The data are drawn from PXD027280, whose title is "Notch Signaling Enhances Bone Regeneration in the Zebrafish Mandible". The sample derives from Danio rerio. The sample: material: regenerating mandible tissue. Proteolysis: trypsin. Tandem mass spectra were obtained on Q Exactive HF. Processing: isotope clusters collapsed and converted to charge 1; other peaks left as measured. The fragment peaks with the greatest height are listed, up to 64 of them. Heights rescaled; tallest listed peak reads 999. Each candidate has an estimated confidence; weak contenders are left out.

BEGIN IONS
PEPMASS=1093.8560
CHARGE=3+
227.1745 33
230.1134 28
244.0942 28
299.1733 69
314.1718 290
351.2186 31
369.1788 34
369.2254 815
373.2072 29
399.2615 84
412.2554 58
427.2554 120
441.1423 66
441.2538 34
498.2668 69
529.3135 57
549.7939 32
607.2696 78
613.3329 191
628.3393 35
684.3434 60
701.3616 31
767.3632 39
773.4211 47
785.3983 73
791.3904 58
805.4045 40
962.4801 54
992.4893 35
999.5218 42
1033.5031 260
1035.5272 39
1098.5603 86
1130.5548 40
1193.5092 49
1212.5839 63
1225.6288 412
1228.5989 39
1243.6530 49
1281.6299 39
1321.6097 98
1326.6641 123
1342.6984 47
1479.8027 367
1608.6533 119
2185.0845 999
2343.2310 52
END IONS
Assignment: VVDIPDPPEAPLVTEVGGDWC[+57.0215]TM[+15.9949]TWEPPR
Reliability: 90%
Formula: C146H219N35O47S2
Calculated monoisotopic mass: 3278.5264 Da
Error: +6.0 ppm
Intensity explained: 46%
Organism: Danio rerio
Residues the ladder does not order: V1-D3, P5-E9, V13-V16, G17-W20, C21-M23, P27-R29
Labelled peaks:
369.23,y3
498.27,y4
684.34,y5
785.40,y6
1193.51,y9
1608.65,y13
314.17,b3
427.26,b4
962.48,b9
1033.50,b10
1130.55,b11
1243.65,b12
1225.63,b12-H2O
399.26,a4
607.27,internal PDPPEA